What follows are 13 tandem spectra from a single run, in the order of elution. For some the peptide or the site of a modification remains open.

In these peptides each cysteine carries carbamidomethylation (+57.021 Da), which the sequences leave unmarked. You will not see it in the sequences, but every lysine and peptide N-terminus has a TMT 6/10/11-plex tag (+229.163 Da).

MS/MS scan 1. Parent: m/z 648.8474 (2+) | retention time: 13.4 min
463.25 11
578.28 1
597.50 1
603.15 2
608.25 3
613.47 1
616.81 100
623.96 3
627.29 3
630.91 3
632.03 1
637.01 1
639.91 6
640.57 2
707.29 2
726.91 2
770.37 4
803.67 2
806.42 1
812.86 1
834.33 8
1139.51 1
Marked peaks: y3+ at 578.28, b5+ at 834.33, y2+ or a2+ at 463.25, precursor-H2O++ at 639.91
Best match: NM[Oxidation]VEDSK, probability 90%
Modified residues: oxidation on M2
Precursor mass error: +0.4 ppm
Share of listed intensity explained: 16%

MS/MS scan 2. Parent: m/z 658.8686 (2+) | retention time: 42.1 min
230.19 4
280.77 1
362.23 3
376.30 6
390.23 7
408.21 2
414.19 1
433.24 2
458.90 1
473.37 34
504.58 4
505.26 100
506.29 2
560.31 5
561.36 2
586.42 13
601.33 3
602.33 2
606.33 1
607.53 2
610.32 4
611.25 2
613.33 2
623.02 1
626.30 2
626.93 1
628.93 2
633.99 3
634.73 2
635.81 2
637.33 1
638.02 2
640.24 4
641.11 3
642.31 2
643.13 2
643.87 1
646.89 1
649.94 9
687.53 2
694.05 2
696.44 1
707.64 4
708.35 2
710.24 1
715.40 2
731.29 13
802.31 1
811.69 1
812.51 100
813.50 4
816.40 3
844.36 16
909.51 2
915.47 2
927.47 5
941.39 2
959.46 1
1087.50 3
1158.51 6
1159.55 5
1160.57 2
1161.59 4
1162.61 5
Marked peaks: y1+ at 376.30, y2+ at 473.37, y3+ at 586.42, y4+ at 715.40, y5+ at 812.51, y6+ at 927.47, b1+ at 390.23, b2+ at 505.26, b3+ at 602.33, b4+ at 731.29, b5+ at 844.36, y6-H2O+ at 909.51, a1+ at 362.23, a5+ at 816.40, precursor-H2O++ at 649.94, b2+ isotope at 506.29, y5+ isotope at 813.50
Best match: CDPELPK, probability 99%
Modified residues: only the fixed ones
Precursor mass error: +1.1 ppm
Share of listed intensity explained: 74%

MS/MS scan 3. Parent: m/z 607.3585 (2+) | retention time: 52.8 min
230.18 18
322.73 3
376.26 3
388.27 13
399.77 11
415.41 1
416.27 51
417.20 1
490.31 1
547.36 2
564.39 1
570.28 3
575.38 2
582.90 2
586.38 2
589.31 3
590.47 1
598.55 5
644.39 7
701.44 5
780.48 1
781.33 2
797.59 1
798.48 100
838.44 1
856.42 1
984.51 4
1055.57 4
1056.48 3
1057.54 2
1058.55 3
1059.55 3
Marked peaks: y1+ at 376.26, y2+ at 490.31, y3+ at 547.36, y4+ at 644.39, y4++ at 322.73, y5+ at 701.44, y6+ at 798.48, y6++ at 399.77, b1+ at 416.27, b3+ at 570.28, b6+ at 838.44, a1+ at 388.27, precursor-H2O++ at 598.55, b1+ isotope at 417.20
Best match: WPGPGNK, probability 99%
Modified residues: only the fixed ones
Precursor mass error: +0.3 ppm
Share of listed intensity explained: 79%

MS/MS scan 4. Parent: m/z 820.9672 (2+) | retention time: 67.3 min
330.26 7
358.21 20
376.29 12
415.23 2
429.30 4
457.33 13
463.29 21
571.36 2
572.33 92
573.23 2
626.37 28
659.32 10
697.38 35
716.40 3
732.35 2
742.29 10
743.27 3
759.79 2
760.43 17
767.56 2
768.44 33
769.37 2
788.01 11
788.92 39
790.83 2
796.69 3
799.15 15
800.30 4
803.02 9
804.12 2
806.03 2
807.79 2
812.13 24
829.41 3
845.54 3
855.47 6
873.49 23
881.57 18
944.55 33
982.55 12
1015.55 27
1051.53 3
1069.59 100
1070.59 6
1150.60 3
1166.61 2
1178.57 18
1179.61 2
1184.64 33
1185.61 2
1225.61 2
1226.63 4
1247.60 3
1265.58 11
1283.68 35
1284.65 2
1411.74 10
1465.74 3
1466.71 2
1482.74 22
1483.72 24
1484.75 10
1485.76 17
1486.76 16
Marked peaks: y1+ at 376.29, y2+ at 463.29, y3+ at 626.37, y4+ at 697.38, y5+ at 768.44, y6+ at 881.57, y7+ at 982.55, y8+ at 1069.59, y9+ at 1184.64, y10+ at 1283.68, b1+ at 358.21, b2+ at 457.33, b3+ at 572.33, b4+ at 659.32, b5+ at 760.43, b6+ at 873.49, b7+ at 944.55, b8+ at 1015.55, b9+ at 1178.57, b10+ at 1265.58, y8-H2O+ at 1051.53, y9-H2O+ at 1166.61, b6-H2O+ at 855.47, b10-H2O+ at 1247.60, a1+ at 330.26, a2+ at 429.30, a5+ at 732.35, a6+ at 845.54, a9+ at 1150.60, precursor-H2O++ at 812.13, b3+ isotope at 573.23, y5+ isotope at 769.37, y8+ isotope at 1070.59, b9+ isotope at 1179.61, y9+ isotope at 1185.61, y10+ isotope at 1284.65
Best match: QVDSTLAAYSK, probability 99%
Modified residues: only the fixed ones
Precursor mass error: +0.7 ppm
Share of listed intensity explained: 74%

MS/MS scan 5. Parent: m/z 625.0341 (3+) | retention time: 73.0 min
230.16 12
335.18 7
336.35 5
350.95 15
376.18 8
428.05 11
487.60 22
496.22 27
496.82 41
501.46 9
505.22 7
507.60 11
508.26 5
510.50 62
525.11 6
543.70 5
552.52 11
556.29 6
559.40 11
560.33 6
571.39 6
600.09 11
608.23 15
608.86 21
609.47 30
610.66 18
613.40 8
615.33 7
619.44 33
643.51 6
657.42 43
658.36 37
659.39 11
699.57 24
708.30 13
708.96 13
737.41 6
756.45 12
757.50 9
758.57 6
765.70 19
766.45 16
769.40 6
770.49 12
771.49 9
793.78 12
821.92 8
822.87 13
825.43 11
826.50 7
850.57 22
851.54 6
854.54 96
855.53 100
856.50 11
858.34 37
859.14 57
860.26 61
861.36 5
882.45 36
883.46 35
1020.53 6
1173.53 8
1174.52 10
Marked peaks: y5+ at 571.39, y8+ at 854.54, y8++ at 428.05, b4+ at 556.29, b5+ at 657.42, b7+ at 825.43, b8+ at 882.45, b9++ at 510.50, b11++ at 608.23, b15++ at 793.78, b9-H2O++ at 501.46, precursor-H2O+++ at 619.44, b7+ isotope at 826.50
Best match: ASPATPAGHPVSGLLLR, probability 99%
Modified residues: only the fixed ones
Precursor mass error: +1.1 ppm
Share of listed intensity explained: 28%

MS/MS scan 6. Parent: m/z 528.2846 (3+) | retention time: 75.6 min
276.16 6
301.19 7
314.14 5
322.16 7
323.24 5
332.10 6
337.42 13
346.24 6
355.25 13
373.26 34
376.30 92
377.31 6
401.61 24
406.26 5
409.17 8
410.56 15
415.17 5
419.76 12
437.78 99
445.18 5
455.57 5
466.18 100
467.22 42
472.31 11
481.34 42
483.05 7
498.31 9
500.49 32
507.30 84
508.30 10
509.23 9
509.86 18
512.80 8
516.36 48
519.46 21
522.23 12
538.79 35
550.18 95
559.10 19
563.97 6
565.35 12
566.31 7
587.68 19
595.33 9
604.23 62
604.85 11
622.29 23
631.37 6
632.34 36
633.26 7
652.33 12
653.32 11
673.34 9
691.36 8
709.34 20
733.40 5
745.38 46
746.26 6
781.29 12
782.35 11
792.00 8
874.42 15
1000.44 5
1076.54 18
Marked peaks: y1+ at 376.30, y2+ at 507.30, y3+ at 622.29, y4+ at 709.34, y4++ at 355.25, y5++ at 419.76, b4+ at 632.34, b5+ at 745.38, b5++ at 373.26, b6+ at 874.42, b6++ at 437.78, b7++ at 481.34, b8+ at 1076.54, b8++ at 538.79, b9++ at 604.23, y4-H2O+ at 691.36, b7-H2O++ at 472.31, b9-H2O++ at 595.33, precursor-H2O+++ at 522.23, y1+ isotope at 377.31, y2+ isotope at 508.30, b4+ isotope at 633.26, b5+ isotope at 746.26
Best match: DSSLLESDMK, probability 99%
Modified residues: only the fixed ones
Precursor mass error: -0.4 ppm
Share of listed intensity explained: 51%

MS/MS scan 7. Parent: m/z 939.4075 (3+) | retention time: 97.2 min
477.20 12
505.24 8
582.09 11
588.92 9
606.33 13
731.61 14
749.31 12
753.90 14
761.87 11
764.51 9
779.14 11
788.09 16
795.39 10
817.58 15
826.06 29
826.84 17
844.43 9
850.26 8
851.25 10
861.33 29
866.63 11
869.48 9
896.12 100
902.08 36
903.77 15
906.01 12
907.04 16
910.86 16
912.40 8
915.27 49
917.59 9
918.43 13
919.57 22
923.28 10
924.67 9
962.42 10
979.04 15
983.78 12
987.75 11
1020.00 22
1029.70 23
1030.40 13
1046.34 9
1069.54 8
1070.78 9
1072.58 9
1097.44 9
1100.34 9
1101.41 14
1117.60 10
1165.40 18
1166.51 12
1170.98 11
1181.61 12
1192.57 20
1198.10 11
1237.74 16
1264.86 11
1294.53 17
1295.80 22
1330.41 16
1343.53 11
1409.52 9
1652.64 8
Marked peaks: y4+ at 477.20, y5+ at 606.33, y7+ at 850.26, y9+ at 1165.40, y15++ at 912.40, y18++ at 1070.78, b3+ at 505.24, b10+ at 1181.61, b12+ at 1409.52, b15++ at 919.57, b16++ at 983.78, b21++ at 1264.86, y12++ or b13++ at 761.87, y10+ or b11+ at 1294.53, y9+ isotope at 1166.51
Best match: STSGNDDSTSLDLEWEDEEGMNR, probability 90%
Modified residues: only the fixed ones
Precursor mass error: +2.7 ppm
Share of listed intensity explained: 19%

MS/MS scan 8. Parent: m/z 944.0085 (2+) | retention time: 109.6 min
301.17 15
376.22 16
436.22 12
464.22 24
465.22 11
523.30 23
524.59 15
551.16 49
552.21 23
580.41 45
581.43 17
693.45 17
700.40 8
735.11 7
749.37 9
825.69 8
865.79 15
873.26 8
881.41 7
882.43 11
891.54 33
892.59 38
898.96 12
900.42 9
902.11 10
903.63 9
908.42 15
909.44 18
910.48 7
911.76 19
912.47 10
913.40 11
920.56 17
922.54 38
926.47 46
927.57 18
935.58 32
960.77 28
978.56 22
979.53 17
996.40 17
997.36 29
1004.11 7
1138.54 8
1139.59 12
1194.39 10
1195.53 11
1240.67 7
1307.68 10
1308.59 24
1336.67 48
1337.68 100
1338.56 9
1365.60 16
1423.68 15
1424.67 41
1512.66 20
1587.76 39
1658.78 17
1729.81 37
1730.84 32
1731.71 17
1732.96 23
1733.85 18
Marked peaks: y1+ at 376.22, y3+ at 580.41, y4+ at 693.45, y6+ at 891.54, y7+ at 978.56, y8+ at 1138.54, y10+ at 1336.67, y11+ at 1423.68, b1+ at 301.17, b2+ at 464.22, b3+ at 551.16, b5+ at 749.37, b6+ at 909.44, b7+ at 996.40, b9+ at 1194.39, b10+ at 1307.68, a2+ at 436.22, a6+ at 881.41, y2+ or a3+ at 523.30, b3+ isotope at 552.21, y3+ isotope at 581.43, b6+ isotope at 910.48, y7+ isotope at 979.53
Best match: AYSPTCSPTLGFK, probability 99%
Modified residues: only the fixed ones
Precursor mass error: +0.6 ppm
Share of listed intensity explained: 35%

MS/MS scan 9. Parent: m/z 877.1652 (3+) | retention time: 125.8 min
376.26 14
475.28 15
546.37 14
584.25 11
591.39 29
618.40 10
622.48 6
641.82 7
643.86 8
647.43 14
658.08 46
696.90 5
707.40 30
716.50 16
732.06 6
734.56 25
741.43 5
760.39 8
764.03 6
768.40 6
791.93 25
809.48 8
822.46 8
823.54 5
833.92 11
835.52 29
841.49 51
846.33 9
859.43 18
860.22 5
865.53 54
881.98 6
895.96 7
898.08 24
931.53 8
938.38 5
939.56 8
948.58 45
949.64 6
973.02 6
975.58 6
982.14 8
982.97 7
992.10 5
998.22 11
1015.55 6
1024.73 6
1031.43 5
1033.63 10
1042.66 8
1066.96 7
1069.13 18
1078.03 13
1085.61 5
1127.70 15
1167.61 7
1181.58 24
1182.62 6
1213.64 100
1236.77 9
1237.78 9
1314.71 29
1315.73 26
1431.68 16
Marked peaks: y1+ at 376.26, y2+ at 475.28, y3+ at 546.37, y4+ at 647.43, y5+ at 734.56, y6+ at 835.52, y7+ at 948.58, y12++ at 732.06, b6+ at 1167.61, b6++ at 584.25, b7+ at 1314.71, b7++ at 658.08, b10++ at 791.93, b11++ at 841.49, b12++ at 898.08, b14++ at 992.10, b15++ at 1042.66, b16++ at 1078.03, b17++ at 1127.70, y5-H2O+ at 716.50, y7-NH3+ at 931.53, b13-H2O++ at 939.56, b15-H2O++ at 1033.63, b16-H2O++ at 1069.13, y7+ isotope at 949.64
Best match: KNESSYFPGNVLTSTAVK, probability 99%
Modified residues: only the fixed ones
Precursor mass error: +0.2 ppm
Share of listed intensity explained: 47%

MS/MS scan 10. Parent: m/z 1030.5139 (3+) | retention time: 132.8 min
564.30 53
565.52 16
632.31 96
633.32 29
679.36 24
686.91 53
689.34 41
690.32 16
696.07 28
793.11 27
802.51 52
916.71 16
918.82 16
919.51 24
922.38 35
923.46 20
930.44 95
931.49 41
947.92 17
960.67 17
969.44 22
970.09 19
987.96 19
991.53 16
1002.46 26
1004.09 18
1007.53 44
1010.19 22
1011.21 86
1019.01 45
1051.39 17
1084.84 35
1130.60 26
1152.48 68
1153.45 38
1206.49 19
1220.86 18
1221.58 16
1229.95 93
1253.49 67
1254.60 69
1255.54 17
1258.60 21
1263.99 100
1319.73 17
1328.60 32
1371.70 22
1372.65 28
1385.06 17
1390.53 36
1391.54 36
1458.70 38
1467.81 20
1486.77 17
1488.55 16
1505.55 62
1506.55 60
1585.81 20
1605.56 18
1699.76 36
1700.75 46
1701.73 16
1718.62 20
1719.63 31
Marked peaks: y4+ at 564.30, y5+ at 679.36, y7+ at 922.38, y8+ at 1051.39, y9+ at 1152.48, y10+ at 1253.49, y11+ at 1390.53, y11++ at 696.07, y12+ at 1505.55, y14+ at 1718.62, y15++ at 916.71, y21++ at 1229.95, b4+ at 632.31, b5+ at 689.34, b7+ at 930.44, b9+ at 1130.60, b10+ at 1258.60, b11+ at 1371.70, b13++ at 793.11, b14+ at 1699.76, b15++ at 918.82, b16++ at 969.44, b18++ at 1084.84, b20++ at 1206.49, b21++ at 1263.99, b22++ at 1328.60, b23++ at 1385.06, b24++ at 1458.70, y11-H2O+ at 1372.65, y12-NH3+ at 1488.55, b16-H2O++ at 960.67, b21-H2O++ at 1254.60, b6+ or y13++ at 802.51, b4+ isotope at 633.32, b5+ isotope at 690.32, y7+ isotope at 923.46, b7+ isotope at 931.49, y9+ isotope at 1153.45, y11+ isotope at 1391.54, y12+ isotope at 1506.55
Best match: STVDGLQVTQLNVDHTTENEDELFR, probability 99%
Modified residues: only the fixed ones
Precursor mass error: +1.5 ppm
Share of listed intensity explained: 71%

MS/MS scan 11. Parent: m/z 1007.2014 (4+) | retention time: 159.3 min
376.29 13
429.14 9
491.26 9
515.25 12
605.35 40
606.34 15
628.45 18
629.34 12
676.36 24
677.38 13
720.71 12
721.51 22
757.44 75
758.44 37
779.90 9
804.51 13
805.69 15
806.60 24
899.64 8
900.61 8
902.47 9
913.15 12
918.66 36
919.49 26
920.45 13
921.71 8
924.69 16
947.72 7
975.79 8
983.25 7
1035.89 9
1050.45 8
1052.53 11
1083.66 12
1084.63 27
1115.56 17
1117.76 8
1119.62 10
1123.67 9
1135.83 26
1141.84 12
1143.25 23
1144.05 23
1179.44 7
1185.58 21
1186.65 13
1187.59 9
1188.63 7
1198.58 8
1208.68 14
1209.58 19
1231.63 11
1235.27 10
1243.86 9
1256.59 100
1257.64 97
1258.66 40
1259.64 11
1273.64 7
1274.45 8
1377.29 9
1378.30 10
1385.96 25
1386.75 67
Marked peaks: y1+ at 376.29, y2+ at 491.26, y3+ at 605.35, y4+ at 676.36, y5+ at 804.51, y6+ at 919.49, y7+ at 1050.45, y19++ at 1208.68, b3+ at 515.25, b4+ at 628.45, b5+ at 757.44, b9+ at 1185.58, b10+ at 1256.59, b21++ at 1243.86, y6-NH3+ at 902.47, b8-H2O+ at 1052.53, y3+ isotope at 606.34, y4+ isotope at 677.38, b5+ isotope at 758.44, y6+ isotope at 920.45, b9+ isotope at 1186.65, b10+ isotope at 1257.64
Best match: EGVIEPDTDAPQEM[Oxidation]GDENAEITEEMMDQANDK, probability 45%; alternatively EGVIEPDTDAPQEMGDENAEITEEM[Oxidation]MDQANDK, probability 35%; alternatively EGVIEPDTDAPQEMGDENAEITEEMM[Oxidation]DQANDK, probability 5%

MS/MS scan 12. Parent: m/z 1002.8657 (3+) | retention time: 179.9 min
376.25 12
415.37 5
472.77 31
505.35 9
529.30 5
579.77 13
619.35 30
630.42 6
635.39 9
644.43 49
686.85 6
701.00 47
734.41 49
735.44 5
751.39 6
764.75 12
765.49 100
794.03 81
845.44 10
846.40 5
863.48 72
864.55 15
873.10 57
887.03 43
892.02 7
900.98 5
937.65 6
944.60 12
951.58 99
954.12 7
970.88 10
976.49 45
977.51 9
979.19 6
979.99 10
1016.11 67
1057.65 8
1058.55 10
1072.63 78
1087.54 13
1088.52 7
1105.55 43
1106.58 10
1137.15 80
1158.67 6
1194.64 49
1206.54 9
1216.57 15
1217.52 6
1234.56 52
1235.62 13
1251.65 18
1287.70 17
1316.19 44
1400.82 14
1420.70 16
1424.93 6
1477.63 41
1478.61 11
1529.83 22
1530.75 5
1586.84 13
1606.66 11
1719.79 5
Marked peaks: y1+ at 376.25, y2+ at 505.35, y3+ at 619.35, y4+ at 734.41, y5+ at 863.48, y6+ at 976.49, y7+ at 1105.55, y8+ at 1234.56, y9+ at 1420.70, y10+ at 1477.63, y11+ at 1606.66, y12+ at 1719.79, b3++ at 415.37, b4+ at 944.60, b4++ at 472.77, b5+ at 1057.65, b5++ at 529.30, b6+ at 1158.67, b6++ at 579.77, b7+ at 1287.70, b7++ at 644.43, b8+ at 1400.82, b8++ at 701.00, b9+ at 1529.83, b9++ at 765.49, b10+ at 1586.84, b10++ at 794.03, b11++ at 887.03, b12++ at 951.58, b13++ at 1016.11, b14++ at 1072.63, b15++ at 1137.15, b16++ at 1194.64, b17++ at 1251.65, b18++ at 1316.19, y5-H2O+ at 845.44, y7-H2O+ at 1087.54, y8-H2O+ at 1216.57, b7-H2O++ at 635.39, y4+ isotope at 735.44, y5+ isotope at 864.55, y6+ isotope at 977.51, y7+ isotope at 1106.58, y8+ isotope at 1235.62, y10+ isotope at 1478.61, b9+ isotope at 1530.75
Best match: KIEDLTELEGWEELEDNEK, probability 99%
Modified residues: only the fixed ones
Precursor mass error: +2.1 ppm
Share of listed intensity explained: 89%

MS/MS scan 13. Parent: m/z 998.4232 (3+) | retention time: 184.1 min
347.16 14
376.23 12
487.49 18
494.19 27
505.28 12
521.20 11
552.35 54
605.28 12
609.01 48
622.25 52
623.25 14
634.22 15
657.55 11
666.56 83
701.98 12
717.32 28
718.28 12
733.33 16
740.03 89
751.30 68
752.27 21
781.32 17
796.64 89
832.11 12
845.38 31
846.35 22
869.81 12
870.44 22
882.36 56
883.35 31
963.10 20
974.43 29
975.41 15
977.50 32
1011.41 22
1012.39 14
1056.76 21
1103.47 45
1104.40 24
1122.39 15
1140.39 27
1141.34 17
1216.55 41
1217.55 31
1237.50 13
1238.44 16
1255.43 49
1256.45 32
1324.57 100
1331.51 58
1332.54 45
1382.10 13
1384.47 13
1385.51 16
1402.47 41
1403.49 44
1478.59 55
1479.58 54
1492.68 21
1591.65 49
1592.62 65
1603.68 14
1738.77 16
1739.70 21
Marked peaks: y3+ at 347.16, y4+ at 494.19, y5+ at 622.25, y6+ at 751.30, y6++ at 376.23, y7+ at 882.36, y8+ at 1011.41, y9+ at 1140.39, y10+ at 1255.43, y11+ at 1402.47, y11++ at 701.98, y13++ at 832.11, b4+ at 717.32, b5+ at 845.38, b6+ at 974.43, b7+ at 1103.47, b7++ at 552.35, b8+ at 1216.55, b9+ at 1331.51, b10+ at 1478.59, b11+ at 1591.65, b11++ at 796.64, b12+ at 1738.77, b12++ at 869.81, b15++ at 1056.76, y5-NH3+ at 605.28, y6-H2O+ at 733.33, y10-H2O+ at 1237.50, y10-NH3+ at 1238.44, y11-H2O+ at 1384.47, y11-NH3+ at 1385.51, y9-H2O+ or b16++ at 1122.39, y5+ isotope at 623.25, b4+ isotope at 718.28, y6+ isotope at 752.27, b5+ isotope at 846.35, y7+ isotope at 883.35, b6+ isotope at 975.41, y8+ isotope at 1012.39, b7+ isotope at 1104.40, y9+ isotope at 1141.34, b8+ isotope at 1217.55, y10+ isotope at 1256.45, b9+ isotope at 1332.54, y11+ isotope at 1403.49, b10+ isotope at 1479.58, b12+ isotope at 1739.70
Best match: DQDEQEELDFLFDEEMEQM[Oxidation]DGR, probability 99%
Modified residues: oxidation on M19
Precursor mass error: +1.6 ppm
Share of listed intensity explained: 71%

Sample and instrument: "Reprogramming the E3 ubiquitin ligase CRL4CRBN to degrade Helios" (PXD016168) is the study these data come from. This one is from Homo sapiens. Conditions of this sample: run type: fraction series; strain: Jurkat; material: cells; health: T-cell acute lymphoblastic leukemia cell line; time: 4 hours; tmt channels: vehicle (DMSO) x3, ALV1 1 µM, ALV2 1 µM; fraction: 1. Protease: trypsin. Spectra were acquired by CID fragmentation; the instrument was Orbitrap Fusion Lumos. The fragment scans are low resolution (about ±0.5 m/z).